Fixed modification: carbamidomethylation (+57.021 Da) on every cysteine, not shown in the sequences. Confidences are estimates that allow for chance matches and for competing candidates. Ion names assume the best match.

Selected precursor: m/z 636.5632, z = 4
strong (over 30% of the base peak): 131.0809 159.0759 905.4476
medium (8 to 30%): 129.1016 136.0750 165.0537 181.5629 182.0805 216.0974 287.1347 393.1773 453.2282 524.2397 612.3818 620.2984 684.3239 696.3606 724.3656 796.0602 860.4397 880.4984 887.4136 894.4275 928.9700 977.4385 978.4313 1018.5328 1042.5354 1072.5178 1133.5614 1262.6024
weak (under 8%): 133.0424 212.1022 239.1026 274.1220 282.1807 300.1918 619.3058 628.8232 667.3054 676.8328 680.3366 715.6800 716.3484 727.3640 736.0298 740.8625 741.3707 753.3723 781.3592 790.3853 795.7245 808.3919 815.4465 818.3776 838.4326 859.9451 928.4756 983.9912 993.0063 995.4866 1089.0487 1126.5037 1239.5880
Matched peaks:
- a2, 131.0809
- immonium C(cam), 133.0424
- immonium Y, 136.0750
- b2, 159.0759
- y1, 182.0805
- b3, 216.0974
- int(IC), 274.1220
- b4, 287.1347
- y8++, 453.2282
- y5, 524.2397
- y17+++, 619.3058
- y6, 680.3366
- y7-H2O, 790.3853
- y22+++, 795.7245
- y22+++ M+1, 796.0602
- y7, 808.3919
- y16++, 859.9451
- y16++ M+1, 860.4397
- y8, 905.4476
- y17++, 928.4756
- y17++ M+1, 928.9700
- y18-NH3++, 983.9912
- y9, 1018.5328
- y19++, 1072.5178
- y10, 1133.5614
- y11, 1262.6024
Ranking:
* SAGAICQHGGLTKEDLPQRPSSAY, 0.99
Calculated mass: 2542.2234 Da
Share of listed intensity explained: 59%
Bonds covered: 14 of 23
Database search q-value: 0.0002
Observed mass: 2542.224 Da

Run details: Sample organism: Homo sapiens. Proteins were digested with chymotrypsin. Fragmentation by HCD; spectra measured on Orbitrap Eclipse.